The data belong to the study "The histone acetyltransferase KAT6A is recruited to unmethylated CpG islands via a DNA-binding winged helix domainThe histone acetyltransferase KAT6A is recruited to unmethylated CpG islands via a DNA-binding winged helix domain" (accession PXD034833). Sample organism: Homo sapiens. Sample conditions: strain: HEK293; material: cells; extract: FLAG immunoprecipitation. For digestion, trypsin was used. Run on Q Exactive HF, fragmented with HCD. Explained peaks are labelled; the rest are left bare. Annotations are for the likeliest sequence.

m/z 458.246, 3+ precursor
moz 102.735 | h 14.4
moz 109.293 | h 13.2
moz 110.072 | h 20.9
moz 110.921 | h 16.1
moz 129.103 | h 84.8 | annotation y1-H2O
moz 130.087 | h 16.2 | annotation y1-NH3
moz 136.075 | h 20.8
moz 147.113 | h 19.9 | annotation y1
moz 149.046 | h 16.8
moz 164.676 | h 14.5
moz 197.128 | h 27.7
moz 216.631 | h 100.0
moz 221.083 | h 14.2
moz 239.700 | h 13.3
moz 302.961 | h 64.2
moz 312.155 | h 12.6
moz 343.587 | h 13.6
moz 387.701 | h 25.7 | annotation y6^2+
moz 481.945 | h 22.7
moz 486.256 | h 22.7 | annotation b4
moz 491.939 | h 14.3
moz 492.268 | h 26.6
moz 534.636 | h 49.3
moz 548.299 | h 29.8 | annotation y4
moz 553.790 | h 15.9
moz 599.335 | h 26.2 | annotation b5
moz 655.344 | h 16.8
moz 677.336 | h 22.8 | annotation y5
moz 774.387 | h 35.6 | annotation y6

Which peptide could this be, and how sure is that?
KLEDLPENMRK (confidence 0.99)

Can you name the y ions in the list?
y1, y4, y5 and y6.